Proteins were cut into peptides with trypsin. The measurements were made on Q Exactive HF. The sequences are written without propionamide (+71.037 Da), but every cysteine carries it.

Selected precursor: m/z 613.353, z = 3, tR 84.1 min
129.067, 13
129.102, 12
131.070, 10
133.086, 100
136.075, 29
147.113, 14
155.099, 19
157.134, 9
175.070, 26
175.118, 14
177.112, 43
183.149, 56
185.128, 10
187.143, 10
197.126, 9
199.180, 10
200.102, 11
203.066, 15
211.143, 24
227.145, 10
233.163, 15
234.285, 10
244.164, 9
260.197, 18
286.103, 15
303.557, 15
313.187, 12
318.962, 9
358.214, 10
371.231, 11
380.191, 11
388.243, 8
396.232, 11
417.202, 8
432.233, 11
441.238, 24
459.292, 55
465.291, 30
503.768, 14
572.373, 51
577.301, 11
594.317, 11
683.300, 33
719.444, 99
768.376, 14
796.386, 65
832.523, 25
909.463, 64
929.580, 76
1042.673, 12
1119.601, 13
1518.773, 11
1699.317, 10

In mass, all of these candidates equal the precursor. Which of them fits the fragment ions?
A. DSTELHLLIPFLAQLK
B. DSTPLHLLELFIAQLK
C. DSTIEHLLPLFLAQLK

Answer: C
The matched b and y ions number 13 for A, 9 for B and 16 for C.

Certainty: high
What each peak is:
  719.444 y6
  929.580 y8
  796.386 b7
  909.463 b8
  183.149 int LP-CO
  459.292 y4
  572.373 y5
  683.300 b6
  465.291 y8(2+)
  175.070 a2
  832.523 y7
  211.143 int LP
  260.197 y2
  286.103 b3-H2O
  203.066 b2
  147.113 y1
  503.768 b9(2+)
  1119.601 b10
  313.187 int LAQ
  129.102 y1-H2O
  1042.673 y9
  371.231 y3-NH3
  200.102 int AQ
  380.191 int IEH
  358.214 int PLF
  185.128 int LA
  157.134 int LA-CO
  417.202 b4